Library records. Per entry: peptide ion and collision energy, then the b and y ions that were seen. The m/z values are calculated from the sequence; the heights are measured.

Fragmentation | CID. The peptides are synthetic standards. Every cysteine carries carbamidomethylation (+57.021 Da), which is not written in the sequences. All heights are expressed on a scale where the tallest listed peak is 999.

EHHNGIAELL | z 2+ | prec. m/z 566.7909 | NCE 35
mass=245.186; int=96; ann=y2
mass=267.109; int=7; ann=b2
mass=288.120; int=3; ann=b5^2
mass=374.229; int=24; ann=y3
mass=380.180; int=16; ann=b7^2
mass=404.168; int=10; ann=b3
mass=444.702; int=262; ann=b8^2
mass=445.266; int=262; ann=y4
mass=501.244; int=999; ann=b9^2
mass=518.211; int=10; ann=b4
mass=558.350; int=291; ann=y5
mass=575.232; int=3; ann=b5
mass=615.371; int=8; ann=y6
mass=688.316; int=65; ann=b6
mass=729.414; int=7; ann=y7
mass=759.353; int=63; ann=b7
mass=866.473; int=14; ann=y8
mass=888.396; int=98; ann=b8
mass=1001.480; int=25; ann=b9
mass=1003.532; int=3; ann=y9

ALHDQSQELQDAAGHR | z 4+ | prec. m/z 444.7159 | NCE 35
mass=147.417; int=6; ann=y4^3
mass=171.096; int=4; ann=y5^3
mass=175.119; int=50; ann=y1
mass=185.103; int=60; ann=y3^2
mass=185.128; int=60; ann=b2
mass=209.438; int=3; ann=y6^3
mass=219.111; int=3; ann=b4^2
mass=220.622; int=56; ann=y4^2
mass=252.125; int=21; ann=y7^3
mass=256.140; int=132; ann=y5^2
mass=283.140; int=31; ann=b5^2
mass=289.819; int=2; ann=y8^3
mass=313.654; int=78; ann=y6^2
mass=322.187; int=22; ann=b3
mass=326.656; int=180; ann=b6^2
mass=332.833; int=17; ann=y9^3
mass=369.199; int=665; ann=y3
mass=375.520; int=95; ann=y10^3
mass=377.683; int=241; ann=y7^2
mass=404.530; int=120; ann=y11^3
mass=434.225; int=21; ann=y8^2
mass=437.214; int=81; ann=b4
mass=440.236; int=63; ann=y4
mass=447.216; int=12; ann=y12^3
mass=485.559; int=20; ann=y13^3
mass=498.746; int=999; ann=y9^2
mass=511.274; int=134; ann=y5
mass=511.749; int=134; ann=b9^2
mass=531.245; int=98; ann=y14^3
mass=534.582; int=7; ann=b15^3
mass=562.776; int=153; ann=y10^2
mass=565.273; int=118; ann=b5
mass=568.940; int=30; ann=y15^3
mass=575.778; int=30; ann=b10^2
mass=606.292; int=81; ann=y11^2
mass=626.300; int=77; ann=y6
mass=633.291; int=270; ann=b11^2
mass=652.305; int=92; ann=b6
mass=668.810; int=85; ann=b12^2
mass=670.321; int=22; ann=y12^2
mass=704.329; int=26; ann=b13^2
mass=727.835; int=4; ann=y13^2
mass=754.359; int=12; ann=y7
mass=780.363; int=41; ann=b7
mass=796.364; int=2; ann=y14^2
mass=801.369; int=1; ann=b15^2
mass=852.906; int=1; ann=y15^2
mass=867.443; int=2; ann=y8
mass=909.406; int=43; ann=b8
mass=1022.490; int=10; ann=b9

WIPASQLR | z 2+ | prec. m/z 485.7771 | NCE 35
mass=175.119; int=1; ann=y1
mass=252.150; int=1; ann=y4^2
mass=287.669; int=1; ann=y5^2
mass=288.203; int=3; ann=y2
mass=300.171; int=370; ann=b2
mass=336.195; int=244; ann=y6^2
mass=392.737; int=2; ann=y7^2
mass=397.223; int=3; ann=b3
mass=416.262; int=2; ann=y3
mass=468.261; int=6; ann=b4
mass=503.294; int=9; ann=y4
mass=555.293; int=1; ann=b5
mass=574.331; int=8; ann=y5
mass=671.383; int=999; ann=y6
mass=683.351; int=2; ann=b6
mass=784.468; int=2; ann=y7
mass=796.435; int=3; ann=b7

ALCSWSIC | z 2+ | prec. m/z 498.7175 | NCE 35
mass=179.048; int=316; ann=y1
mass=185.128; int=32; ann=b2
mass=292.133; int=251; ann=y2
mass=345.159; int=95; ann=b3
mass=379.165; int=999; ann=y3
mass=432.191; int=255; ann=b4
mass=565.244; int=131; ann=y4
mass=618.270; int=959; ann=b5
mass=652.276; int=71; ann=y5
mass=705.302; int=138; ann=b6
mass=812.307; int=20; ann=y6
mass=818.387; int=388; ann=b7

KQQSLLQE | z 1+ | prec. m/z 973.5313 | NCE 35
mass=276.119; int=4; ann=y2
mass=385.219; int=69; ann=b3
mass=389.203; int=28; ann=y3
mass=472.251; int=51; ann=b4
mass=502.287; int=15; ann=y4
mass=585.336; int=372; ann=b5
mass=589.319; int=21; ann=y5
mass=698.420; int=977; ann=b6
mass=717.378; int=134; ann=y6
mass=826.478; int=999; ann=b7
mass=845.436; int=168; ann=y7